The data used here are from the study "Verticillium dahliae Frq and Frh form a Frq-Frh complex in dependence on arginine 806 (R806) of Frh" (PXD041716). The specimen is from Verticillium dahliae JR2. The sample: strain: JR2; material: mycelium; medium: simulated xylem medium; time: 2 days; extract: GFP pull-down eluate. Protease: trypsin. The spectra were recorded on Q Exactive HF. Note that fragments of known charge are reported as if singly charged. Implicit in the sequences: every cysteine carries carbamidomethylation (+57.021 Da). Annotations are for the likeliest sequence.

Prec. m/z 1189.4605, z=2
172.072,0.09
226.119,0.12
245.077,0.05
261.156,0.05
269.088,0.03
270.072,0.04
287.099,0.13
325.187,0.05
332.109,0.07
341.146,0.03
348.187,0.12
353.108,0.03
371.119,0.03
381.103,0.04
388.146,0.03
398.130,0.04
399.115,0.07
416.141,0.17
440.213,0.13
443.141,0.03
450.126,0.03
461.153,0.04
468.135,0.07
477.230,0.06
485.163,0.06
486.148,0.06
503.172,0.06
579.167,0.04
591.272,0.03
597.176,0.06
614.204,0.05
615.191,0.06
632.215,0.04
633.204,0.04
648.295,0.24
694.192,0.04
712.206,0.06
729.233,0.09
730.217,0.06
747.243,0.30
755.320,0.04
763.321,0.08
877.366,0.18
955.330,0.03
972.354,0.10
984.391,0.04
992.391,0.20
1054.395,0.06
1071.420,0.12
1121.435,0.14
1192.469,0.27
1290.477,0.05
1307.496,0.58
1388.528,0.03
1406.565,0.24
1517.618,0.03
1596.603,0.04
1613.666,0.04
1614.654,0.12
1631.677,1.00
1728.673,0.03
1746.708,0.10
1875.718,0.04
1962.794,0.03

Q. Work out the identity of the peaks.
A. 261.156 [y2], 348.187 [y3], 477.230 [y4], 591.272 [y5], 648.295 [y6], 763.321 [y7], 877.366 [y8], 992.391 [y9], 1121.435 [y10], 1192.469 [y11], 1307.496 [y12], 1406.565 [y13], 1631.677 [y15], 1746.708 [y16], 1962.794 [y18], 172.072 [b2], 287.099 [b3], 416.141 [b4], 503.172 [b5], 632.215 [b6], 747.243 [b7], 972.354 [b9], 1071.420 [b10], 1290.477 [y12-NH3], 1613.666 [y15-H2O], 1614.654 [y15-NH3], 269.088 [b3-H2O], 270.072 [b3-NH3], 398.130 [b4-H2O], 399.115 [b4-NH3], 485.163 [b5-H2O], 486.148 [b5-NH3], 614.204 [b6-H2O], 615.191 [b6-NH3], 729.233 [b7-H2O], 730.217 [b7-NH3], 955.330 [b9-NH3], 1054.395 [b10-NH3], 388.146 [a4], 226.119 [internal PQ], 245.077 [internal DE], 325.187 [internal PQV], 332.109 [internal DES], 341.146 [internal DPQ], 440.213 [internal DPQV], 461.153 [internal DESE]

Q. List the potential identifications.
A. NGDESEDPQVDAEDNDGNESNK
Confidence: 0.99